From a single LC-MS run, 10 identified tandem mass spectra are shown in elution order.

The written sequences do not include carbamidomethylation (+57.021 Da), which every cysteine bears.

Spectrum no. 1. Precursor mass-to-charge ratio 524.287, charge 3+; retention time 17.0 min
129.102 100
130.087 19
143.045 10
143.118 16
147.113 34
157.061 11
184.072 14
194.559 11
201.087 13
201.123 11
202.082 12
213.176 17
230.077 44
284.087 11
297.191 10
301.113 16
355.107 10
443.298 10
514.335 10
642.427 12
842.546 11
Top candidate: NDAVEAETVKAPAKK
P(correct): 0.99
Share of listed intensity explained: 78% | Neutral mass: 1569.839 Da
Fragment assignments:
  129.102 y1-H2O
  130.087 y1-NH3
  147.113 y1
  201.087 internal EA
  201.123 internal TV
  202.082 a2
  230.077 b2
  284.087 b3-NH3
  297.191 internal KAP
  301.113 b3
  443.298 y4
  514.335 y5
  642.427 y6
  842.546 y8

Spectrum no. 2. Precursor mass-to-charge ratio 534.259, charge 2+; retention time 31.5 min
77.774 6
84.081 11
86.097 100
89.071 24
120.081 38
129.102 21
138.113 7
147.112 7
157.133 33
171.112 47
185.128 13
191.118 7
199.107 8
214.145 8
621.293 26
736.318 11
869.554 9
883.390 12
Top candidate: IAFDSQSGSR
P(correct): 0.90
Share of listed intensity explained: 60% | Neutral mass: 1066.503 Da
Fragment assignments:
  86.097 Imm-L/I
  120.081 Imm-F
  157.133 a2
  185.128 b2
  621.293 y6
  736.318 y7
  883.390 y8

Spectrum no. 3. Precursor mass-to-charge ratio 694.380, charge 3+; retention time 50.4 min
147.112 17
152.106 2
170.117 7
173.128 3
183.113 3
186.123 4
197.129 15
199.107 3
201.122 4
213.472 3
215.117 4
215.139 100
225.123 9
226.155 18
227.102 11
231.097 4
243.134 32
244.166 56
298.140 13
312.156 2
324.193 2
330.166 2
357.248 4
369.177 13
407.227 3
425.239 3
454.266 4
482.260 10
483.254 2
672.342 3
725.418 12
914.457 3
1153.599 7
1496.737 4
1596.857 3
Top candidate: EIVTEISRNEGKPEAALPK
P(correct): 0.90
Share of listed intensity explained: 84% | Neutral mass: 2080.118 Da
Fragment assignments:
  147.112 y1
  173.128 internal VT-CO
  183.113 internal VT-H2O
  186.123 internal GK
  199.107 internal PE-CO
  201.122 internal VT
  215.139 a2
  225.123 b2-H2O
  226.155 y2-H2O
  227.102 internal PE
  231.097 internal TE
  243.134 b2
  244.166 y2
  298.140 internal PEA
  312.156 internal VTE-H2O
  324.193 b3-H2O
  330.166 internal VTE
  357.248 y3
  369.177 internal PEAA
  425.239 b4-H2O
  482.260 internal PEAAL
  725.418 y7

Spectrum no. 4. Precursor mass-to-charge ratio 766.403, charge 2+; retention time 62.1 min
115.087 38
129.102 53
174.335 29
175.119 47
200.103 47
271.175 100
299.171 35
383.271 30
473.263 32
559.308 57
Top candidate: AAGVVDVVFDRGGNR
P(correct): 0.90
Share of listed intensity explained: 70% | Neutral mass: 1530.791 Da
Fragment assignments:
  115.087 a2
  175.119 y1
  200.103 b3
  271.175 a4
  299.171 b4
  559.308 y5

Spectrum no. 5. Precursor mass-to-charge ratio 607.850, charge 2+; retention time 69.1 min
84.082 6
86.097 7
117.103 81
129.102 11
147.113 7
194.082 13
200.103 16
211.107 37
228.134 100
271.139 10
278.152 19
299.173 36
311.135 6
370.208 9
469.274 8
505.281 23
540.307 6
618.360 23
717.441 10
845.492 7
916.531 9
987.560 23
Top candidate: VQAAGAVIGAVMK
P(correct): 0.99
Share of listed intensity explained: 76% | Neutral mass: 1213.685 Da
Fragment assignments:
  84.082 Imm-K-NH3
  86.097 Imm-L/I
  129.102 y1-H2O
  147.113 y1
  200.103 internal QA
  211.107 b2-NH3
  228.134 b2
  271.139 internal QAA
  278.152 y2
  299.173 b3
  370.208 b4
  505.281 y5
  618.360 y6
  717.441 y7
  845.492 y9
  916.531 y10
  987.560 y11

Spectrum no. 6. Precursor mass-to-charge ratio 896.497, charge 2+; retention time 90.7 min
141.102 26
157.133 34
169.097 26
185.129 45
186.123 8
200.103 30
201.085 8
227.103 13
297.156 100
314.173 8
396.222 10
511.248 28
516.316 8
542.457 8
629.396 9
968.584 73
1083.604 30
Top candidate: LAEPAQVDPELLQQLK
P(correct): 0.90
Share of listed intensity explained: 86% | Neutral mass: 1790.979 Da
Fragment assignments:
  141.102 internal PA-CO
  157.133 a2
  169.097 internal PA
  185.129 b2
  200.103 internal AQ
  227.103 internal EP
  297.156 internal PAQ
  314.173 b3
  516.316 y4
  629.396 y5
  968.584 y8
  1083.604 y9

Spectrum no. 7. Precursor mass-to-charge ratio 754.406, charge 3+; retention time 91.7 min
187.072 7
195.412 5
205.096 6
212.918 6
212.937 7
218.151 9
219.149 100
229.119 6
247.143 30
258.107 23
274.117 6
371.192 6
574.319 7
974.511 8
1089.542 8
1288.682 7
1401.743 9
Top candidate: VFGSVGEAILAKDEGTLDLQAK
P(correct): 0.90
Share of listed intensity explained: 90% | Neutral mass: 2260.196 Da
Fragment assignments:
  187.072 internal GE
  205.096 internal FG
  218.151 y2
  219.149 a2
  229.119 internal LD
  247.143 b2
  258.107 internal GEA
  371.192 internal GEAI
  574.319 y5
  974.511 y9
  1089.542 y10
  1288.682 y12
  1401.743 y13

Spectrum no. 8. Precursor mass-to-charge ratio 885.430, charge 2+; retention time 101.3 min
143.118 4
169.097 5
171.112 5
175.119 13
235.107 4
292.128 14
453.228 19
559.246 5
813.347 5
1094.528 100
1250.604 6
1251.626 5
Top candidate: VADSFGVPAISTGDMFR
P(correct): 0.90
Share of listed intensity explained: 98% | Neutral mass: 1768.845 Da
Fragment assignments:
  143.118 a2
  169.097 internal PA
  171.112 b2
  175.119 y1
  235.107 internal SF
  292.128 internal SFG
  453.228 y3
  559.246 b6-H2O
  813.347 y7
  1094.528 y10
  1250.604 y12

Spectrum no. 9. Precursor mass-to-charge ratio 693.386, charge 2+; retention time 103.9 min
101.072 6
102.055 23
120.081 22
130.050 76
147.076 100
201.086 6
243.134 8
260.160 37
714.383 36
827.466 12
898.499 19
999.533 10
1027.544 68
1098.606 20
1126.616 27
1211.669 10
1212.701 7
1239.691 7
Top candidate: RIELSDIAEVLQ
P(correct): 0.99
Share of listed intensity explained: 88% | Neutral mass: 1384.757 Da
Fragment assignments:
  101.072 Imm-Q
  102.055 Imm-E
  130.050 y1-NH3
  147.076 y1
  201.086 internal AE
  243.134 y2-NH3
  260.160 y2
  714.383 b6
  827.466 b7
  898.499 b8
  1027.544 b9
  1126.616 b10
  1211.669 y11-H2O
  1239.691 b11

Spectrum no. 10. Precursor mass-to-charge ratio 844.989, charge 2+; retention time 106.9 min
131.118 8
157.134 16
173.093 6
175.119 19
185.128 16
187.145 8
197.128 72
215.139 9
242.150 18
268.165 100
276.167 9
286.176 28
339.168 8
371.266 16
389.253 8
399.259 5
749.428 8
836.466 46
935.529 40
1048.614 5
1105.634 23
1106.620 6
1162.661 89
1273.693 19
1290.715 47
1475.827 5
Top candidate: LTALQGGLVSFNVLTR
P(correct): 0.99
Share of listed intensity explained: 96% | Neutral mass: 1687.963 Da
Fragment assignments:
  157.134 internal AL-CO
  173.093 internal TA
  175.119 y1
  185.128 internal AL
  187.145 a2
  197.128 b2-H2O
  215.139 b2
  242.150 internal LQ
  268.165 b3-H2O
  276.167 y2
  286.176 b3
  371.266 a4
  389.253 y3
  399.259 b4
  749.428 y6
  836.466 y7
  935.529 y8
  1048.614 y9
  1105.634 y10
  1162.661 y11
  1273.693 y12-NH3
  1290.715 y12

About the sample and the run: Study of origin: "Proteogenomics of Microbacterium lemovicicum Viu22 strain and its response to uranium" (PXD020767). Organism of origin: Microbacterium sp. LEw-1055. The sample: strain: Viu22. The digesting enzyme was trypsin. Data acquired on Q Exactive HF.